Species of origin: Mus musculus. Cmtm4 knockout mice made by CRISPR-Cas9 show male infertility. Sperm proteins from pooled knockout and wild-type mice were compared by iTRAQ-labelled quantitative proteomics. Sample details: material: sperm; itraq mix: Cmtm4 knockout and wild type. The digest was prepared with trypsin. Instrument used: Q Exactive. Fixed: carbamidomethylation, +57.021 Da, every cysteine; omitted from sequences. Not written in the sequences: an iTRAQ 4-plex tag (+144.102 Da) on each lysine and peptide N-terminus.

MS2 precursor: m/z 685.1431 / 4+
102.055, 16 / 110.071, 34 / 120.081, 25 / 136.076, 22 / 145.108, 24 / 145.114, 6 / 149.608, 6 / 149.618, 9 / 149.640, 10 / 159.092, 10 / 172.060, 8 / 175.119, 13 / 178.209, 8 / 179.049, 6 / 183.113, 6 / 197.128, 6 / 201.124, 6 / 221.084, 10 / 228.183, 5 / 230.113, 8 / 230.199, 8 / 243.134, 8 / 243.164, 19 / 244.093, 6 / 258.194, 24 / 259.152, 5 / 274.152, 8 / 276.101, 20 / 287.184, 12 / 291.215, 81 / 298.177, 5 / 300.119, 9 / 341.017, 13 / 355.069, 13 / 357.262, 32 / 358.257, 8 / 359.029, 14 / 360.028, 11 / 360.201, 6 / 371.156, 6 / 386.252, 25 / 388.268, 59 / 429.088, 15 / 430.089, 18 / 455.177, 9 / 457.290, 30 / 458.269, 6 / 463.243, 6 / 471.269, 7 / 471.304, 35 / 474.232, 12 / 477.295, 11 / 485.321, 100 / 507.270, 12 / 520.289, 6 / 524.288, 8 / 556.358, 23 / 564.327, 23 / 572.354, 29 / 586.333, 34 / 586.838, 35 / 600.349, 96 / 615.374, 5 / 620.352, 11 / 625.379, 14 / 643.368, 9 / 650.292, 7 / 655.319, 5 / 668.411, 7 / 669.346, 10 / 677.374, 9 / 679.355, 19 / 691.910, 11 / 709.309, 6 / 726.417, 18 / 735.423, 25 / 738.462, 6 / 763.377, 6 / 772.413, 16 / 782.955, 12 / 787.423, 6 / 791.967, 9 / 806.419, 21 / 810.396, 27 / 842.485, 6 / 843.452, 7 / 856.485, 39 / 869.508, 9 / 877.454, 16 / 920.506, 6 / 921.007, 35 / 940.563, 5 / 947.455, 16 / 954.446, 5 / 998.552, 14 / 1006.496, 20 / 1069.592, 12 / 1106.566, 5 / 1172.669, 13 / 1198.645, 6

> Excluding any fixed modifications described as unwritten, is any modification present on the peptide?
No.

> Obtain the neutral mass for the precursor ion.
2736.543 Da, obtained as 4 × (m/z − 1.00728).

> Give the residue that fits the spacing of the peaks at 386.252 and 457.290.
Observed 71.038, residue mass 71.037, matched to alanine (A).

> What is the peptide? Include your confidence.
  AAVAWEAGKPLSIEEIEVAPPK: 99%

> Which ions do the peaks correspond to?
  485.321 y3
  291.215 y1
  388.268 y2
  856.485 b14²⁺
  586.838 b9²⁺
  921.007 b15²⁺
  457.290 b4
  386.252 b3
  735.423 b12²⁺
  145.108 tag ion
  556.358 y4
  243.164 y3²⁺
  726.417 b12-H2O²⁺
  102.055 imm(E)
  772.413 b6
  1172.669 b9
  287.184 b2
  782.955 b13-H2O²⁺
  691.910 b11²⁺
  159.092 imm(W)
  669.346 internal PLSIEE
  643.368 b5
  791.967 b13²⁺
  358.257 a3
  843.452 b7
  298.177 internal PLS
  615.374 a5

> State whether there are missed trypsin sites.
There are none.

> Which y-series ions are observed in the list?
y1, y2, y3 and y4.

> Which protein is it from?
Alcohol dehydrogenase class-3 (Adh5, P28474), residues 10 to 31.

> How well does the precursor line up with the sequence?
m/z calculated: 685.1430. Resulting error: +0.2 ppm.